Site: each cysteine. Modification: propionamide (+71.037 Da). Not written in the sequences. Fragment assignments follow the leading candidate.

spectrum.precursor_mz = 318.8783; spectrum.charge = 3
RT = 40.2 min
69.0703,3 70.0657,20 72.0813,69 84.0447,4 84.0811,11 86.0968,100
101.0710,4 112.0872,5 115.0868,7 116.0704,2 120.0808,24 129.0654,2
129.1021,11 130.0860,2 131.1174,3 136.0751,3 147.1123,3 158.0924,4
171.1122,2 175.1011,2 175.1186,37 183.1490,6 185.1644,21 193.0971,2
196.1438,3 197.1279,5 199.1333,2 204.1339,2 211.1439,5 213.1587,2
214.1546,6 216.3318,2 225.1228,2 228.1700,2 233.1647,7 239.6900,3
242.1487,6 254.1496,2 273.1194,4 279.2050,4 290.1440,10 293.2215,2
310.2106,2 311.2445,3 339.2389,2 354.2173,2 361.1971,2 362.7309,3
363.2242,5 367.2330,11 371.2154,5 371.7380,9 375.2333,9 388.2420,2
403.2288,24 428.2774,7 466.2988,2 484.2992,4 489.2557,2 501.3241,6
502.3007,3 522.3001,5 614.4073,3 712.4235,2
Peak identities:
mz,ion
72.0813,imm(V)
84.0447,imm(Q-NH3)
86.0968,imm(L/I)
101.0710,imm(Q)
112.0872,imm(R-NH3)
158.0924,y1-NH3
171.1122,int(LG)
175.1186,y1
185.1644,a2
213.1587,b2
214.1546,int(IQ-CO)
242.1487,int(IQ)
363.2242,y6-NH3++
371.2154,y3-NH3
371.7380,y6++
388.2420,y3
428.2774,y7++
484.2992,y4-NH3
501.3241,y4
614.4073,y5
Peptide call: VIQILGRR
Conf.: 99%
Modifications: none
Error: -0.4 ppm
Share of listed intensity explained: 57%
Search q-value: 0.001
Neutral mass: 953.613 Da

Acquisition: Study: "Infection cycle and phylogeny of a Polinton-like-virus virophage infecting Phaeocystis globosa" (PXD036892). Sample conditions: method: Q Exactive HF. Cleaved with trypsin. The fragments were produced by HCD.